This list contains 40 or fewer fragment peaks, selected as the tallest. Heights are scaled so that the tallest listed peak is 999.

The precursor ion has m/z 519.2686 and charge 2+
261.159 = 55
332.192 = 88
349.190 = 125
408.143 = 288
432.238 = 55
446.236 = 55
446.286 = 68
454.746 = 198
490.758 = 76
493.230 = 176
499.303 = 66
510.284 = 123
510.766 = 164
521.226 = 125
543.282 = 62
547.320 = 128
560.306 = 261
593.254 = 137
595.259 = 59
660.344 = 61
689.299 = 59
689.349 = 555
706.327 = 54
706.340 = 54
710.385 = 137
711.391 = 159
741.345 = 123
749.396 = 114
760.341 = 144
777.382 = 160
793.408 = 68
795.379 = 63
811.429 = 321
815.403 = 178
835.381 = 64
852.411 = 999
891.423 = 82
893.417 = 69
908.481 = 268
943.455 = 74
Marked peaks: y7 852.41, y6 689.35, internal YED 408.14, y5 560.31, b7 777.38, b7-17 760.34, b5 593.25, b3 349.19, internal YEDL 521.23, y3 332.19, b8 891.42, y8(2+) 490.76, y7-17 835.38, y5-17 543.28, y2 261.16, b6 706.34
Candidates, best first:
1. GKYEDLANK | confident
Modifications: none; Formula: C45H72N12O16; Backbone bonds with an ion: 8 of 8; Precursor neutral mass: 1036.523 Da; Stretches of unproven order: none

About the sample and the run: Sample: Adineta vaga. Experimental condition: material: whole animal soluble protein extract. Protease: trypsin. Source instrument: timsTOF Pro.